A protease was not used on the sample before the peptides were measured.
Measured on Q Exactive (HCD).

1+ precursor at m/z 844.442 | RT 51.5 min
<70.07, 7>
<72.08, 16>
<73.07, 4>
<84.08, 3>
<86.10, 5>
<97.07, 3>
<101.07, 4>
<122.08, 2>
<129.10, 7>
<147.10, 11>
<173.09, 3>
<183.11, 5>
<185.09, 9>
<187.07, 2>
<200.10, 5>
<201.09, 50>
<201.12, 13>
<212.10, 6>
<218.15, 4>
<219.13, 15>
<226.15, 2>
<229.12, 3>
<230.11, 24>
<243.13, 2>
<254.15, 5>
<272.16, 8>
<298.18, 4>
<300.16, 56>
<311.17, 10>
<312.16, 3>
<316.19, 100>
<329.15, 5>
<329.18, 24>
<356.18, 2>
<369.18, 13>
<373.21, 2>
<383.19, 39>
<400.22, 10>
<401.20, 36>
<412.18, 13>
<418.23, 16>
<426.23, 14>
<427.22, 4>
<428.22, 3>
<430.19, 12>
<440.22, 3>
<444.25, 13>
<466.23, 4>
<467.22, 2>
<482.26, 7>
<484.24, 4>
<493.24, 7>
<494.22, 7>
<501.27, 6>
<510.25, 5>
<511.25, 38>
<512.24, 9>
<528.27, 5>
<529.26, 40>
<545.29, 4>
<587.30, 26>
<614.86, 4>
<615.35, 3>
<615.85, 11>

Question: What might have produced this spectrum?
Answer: AEVTQPSL
Chance of being right: 99%

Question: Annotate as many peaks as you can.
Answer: y3 = 316.19; b3 = 300.16; b2 = 201.09; b5 = 529.26; b4-H2O = 383.19; b5-H2O = 511.25; b4 = 401.20; internal-TQ = 230.11; internal-VTQ = 329.18; Imm-V = 72.08; y2 = 219.13; y4-H2O = 426.23; y2-H2O = 201.12; y4 = 444.25; internal-VTQ-H2O = 311.17; internal-PS = 185.09; a3 = 272.16; Imm-P = 70.07; internal-TQ-H2O = 212.10; a5 = 501.27; y5-NH3 = 528.27; Imm-L/I = 86.10; Imm-Q = 101.07; y4-NH3 = 427.22; y5 = 545.29; y3-H2O = 298.18; internal-EV = 229.12; a2 = 173.09; a4 = 373.21